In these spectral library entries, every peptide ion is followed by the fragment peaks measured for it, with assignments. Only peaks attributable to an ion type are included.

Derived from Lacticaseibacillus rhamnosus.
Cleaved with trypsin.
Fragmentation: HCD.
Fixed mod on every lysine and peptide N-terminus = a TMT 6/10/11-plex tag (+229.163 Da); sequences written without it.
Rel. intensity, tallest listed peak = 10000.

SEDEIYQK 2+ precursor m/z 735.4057
230.170 [10000] "intact tag"
376.275 [1995] "y1"
446.244 [1540] "b2"
504.334 [1644] "y2"
561.274 [6397] "b3"
690.312 [3341] "b4"
780.477 [1370] "y4"
803.397 [2396] "b5"
909.518 [2223] "y5"
966.455 [1934] "b6"
Confidence in the match: highly likely, 90%

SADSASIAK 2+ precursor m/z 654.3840
230.170 [10000] "intact tag"
317.204 [2369] "b1"
376.276 [4113] "y1"
447.314 [3469] "y2"
487.280 [1179] "y8-H2O(2+)"
503.266 [6951] "b3"
645.375 [4207] "p-H2O(2+)"
647.433 [1193] "y4"
661.335 [1752] "b5"
748.368 [1683] "b6"
805.501 [4824] "y6"
833.459 [1030] "a7"
843.445 [1495] "b7-H2O"
861.455 [2415] "b7"
932.486 [2139] "b8"
991.554 [1658] "y8"
Confidence in the match: almost certain, 99%

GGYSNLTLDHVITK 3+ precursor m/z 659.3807
110.071 [8925] "Imm-H"
230.170 [10000] "intact tag"
376.276 [5542] "y1"
413.770 [1172] "y5(2+)"
477.323 [3604] "y2"
578.354 [2749] "y8(2+)"
590.408 [6801] "y3"
644.333 [3070] "b10(2+)"
689.475 [2577] "y4"
708.350 [2102] "b5"
804.412 [1889] "b6-NH3"
821.435 [1424] "b6"
922.483 [1303] "b7"
941.556 [1454] "y6"
1150.594 [3963] "b9"
Confidence in the match: almost certain, 99%

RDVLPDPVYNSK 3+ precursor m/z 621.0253
136.076 [1037] "Imm-Y"
230.170 [807] "intact tag"
251.153 [665] "b2(2+)"
357.229 [709] "b4(2+)"
376.277 [844] "y1"
405.755 [1028] "b5(2+)"
454.266 [628] "b6-H2O(2+)"
463.270 [10000] "b6(2+)"
463.309 [1726] "y2"
511.795 [2030] "b7(2+)"
561.330 [1219] "b8(2+)"
577.349 [2284] "y3"
696.423 [603] "b4-NH3"
713.451 [715] "b4"
740.415 [3420] "y4"
925.527 [1794] "b6"
936.531 [2661] "y6"
Confidence in the match: almost certain, 99%